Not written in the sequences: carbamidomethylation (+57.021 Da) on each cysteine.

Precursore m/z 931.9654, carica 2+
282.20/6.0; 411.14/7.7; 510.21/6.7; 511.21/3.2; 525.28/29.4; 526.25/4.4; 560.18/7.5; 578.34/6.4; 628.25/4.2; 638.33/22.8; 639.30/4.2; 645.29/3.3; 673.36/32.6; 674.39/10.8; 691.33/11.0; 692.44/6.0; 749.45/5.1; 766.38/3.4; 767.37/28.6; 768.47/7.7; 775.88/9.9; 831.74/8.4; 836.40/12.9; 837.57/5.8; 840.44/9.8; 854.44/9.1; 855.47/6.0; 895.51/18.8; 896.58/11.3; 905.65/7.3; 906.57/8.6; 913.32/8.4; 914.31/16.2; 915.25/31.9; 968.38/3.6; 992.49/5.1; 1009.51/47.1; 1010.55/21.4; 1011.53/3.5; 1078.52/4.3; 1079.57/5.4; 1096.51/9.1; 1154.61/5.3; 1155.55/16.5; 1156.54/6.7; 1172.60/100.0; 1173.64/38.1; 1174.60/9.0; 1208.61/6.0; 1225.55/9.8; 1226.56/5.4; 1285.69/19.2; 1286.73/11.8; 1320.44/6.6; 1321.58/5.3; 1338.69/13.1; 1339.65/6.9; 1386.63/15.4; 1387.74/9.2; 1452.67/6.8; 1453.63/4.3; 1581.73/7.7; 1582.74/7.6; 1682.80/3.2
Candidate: ALEYTIYNQELNETR[Label:13C(6)]
ID confidence: almost certain
Also possible: none close
Modifications: a heavy SILAC label on R15
Formula: C75[13C]6H125N21O29
Precursor error: +0.5 ppm
Explained intensity: 81%
Bonds covered: 11 of 14
Species: Homo sapiens
Precursor neutral mass: 1861.916 Da
Ions assigned: [(282.20, "y2"), (411.14, "y3"), (525.28, "y4"), (638.33, "y5"), (767.37, "y6"), (895.51, "y7"), (1009.51, "y8"), (1172.60, "y9"), (1285.69, "y10"), (1386.63, "y11"), (578.34, "b5"), (691.33, "b6"), (854.44, "b7"), (968.38, "b8"), (1096.51, "b9"), (1225.55, "b10"), (1338.69, "b11"), (1452.67, "b12"), (1581.73, "b13"), (1682.80, "b14"), (749.45, "y6-H2O"), (992.49, "y8-NH3"), (1154.61, "y9-H2O"), (1155.55, "y9-NH3"), (766.38, "y12-H2O^2"), (560.18, "b5-H2O"), (673.36, "b6-H2O"), (836.40, "b7-H2O"), (1078.52, "b9-H2O"), (1079.57, "b9-NH3"), (1208.61, "b10-NH3"), (526.25, "y4 13C"), (639.30, "y5 13C"), (674.39, "b6-H2O 13C"), (692.44, "b6 13C"), (768.47, "y6 13C"), (837.57, "b7-H2O 13C"), (855.47, "b7 13C"), (1010.55, "y8 13C"), (1156.54, "y9-NH3 13C"), (1173.64, "y9 13C"), (1226.56, "b10 13C"), (1286.73, "y10 13C"), (1339.65, "b11 13C"), (1387.74, "y11 13C"), (1453.63, "b12 13C"), (1582.74, "b13 13C")]

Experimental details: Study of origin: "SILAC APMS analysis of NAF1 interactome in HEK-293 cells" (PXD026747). Sampled organism(s): Homo sapiens. Sample details: strain: Flp-In T-REx 293; material: cells; time: 3 h induction. The proteins underwent trypsin digestion. Spectra were acquired on LTQ Orbitrap Elite. MS2 resolution: low (0.5 m/z tolerance).